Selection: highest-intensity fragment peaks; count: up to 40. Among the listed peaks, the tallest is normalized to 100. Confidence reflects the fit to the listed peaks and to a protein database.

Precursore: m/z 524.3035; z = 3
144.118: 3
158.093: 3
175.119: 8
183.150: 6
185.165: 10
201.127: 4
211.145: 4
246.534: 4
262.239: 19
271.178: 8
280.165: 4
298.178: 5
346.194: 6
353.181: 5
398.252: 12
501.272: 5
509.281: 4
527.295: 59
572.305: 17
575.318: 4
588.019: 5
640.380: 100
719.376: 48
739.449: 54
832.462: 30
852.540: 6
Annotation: 640.380 = y5, 527.295 = y4, 739.449 = y6, 719.376 = b7, 832.462 = b8, 572.305 = b6, 398.252 = y3-H2O, 175.119 = y1, 271.178 = y2-NH3, 852.540 = y7, 501.272 = b5, 353.181 = internal-LE(-h2o)Q, 509.281 = y4-H2O, 158.093 = y1-NH3
Possible identities:
* SGKLDAFLVLE(-h2o)QLR	0.70
Precursor neutral mass: 1569.889 Da

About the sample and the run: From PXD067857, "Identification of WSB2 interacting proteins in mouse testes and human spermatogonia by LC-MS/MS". The study covers Homo sapiens and Mus musculus. Anti-WSB2 or IgG immunoprecipitation with Protein A Dynabeads, SDS elution, SDS-PAGE, in-gel reduction, alkylation and trypsin digestion, C18 StageTip cleanup; Orbitrap Fusion Lumos HCD, label-free quantification. Sample details: material: testis lysate; treatment: anti-WSB2 pull-down. Digestion: trypsin. Which instrument? Orbitrap Fusion Lumos. Peaks come from MaxQuant's processed lists, in which most multiply charged fragments are given as 1+.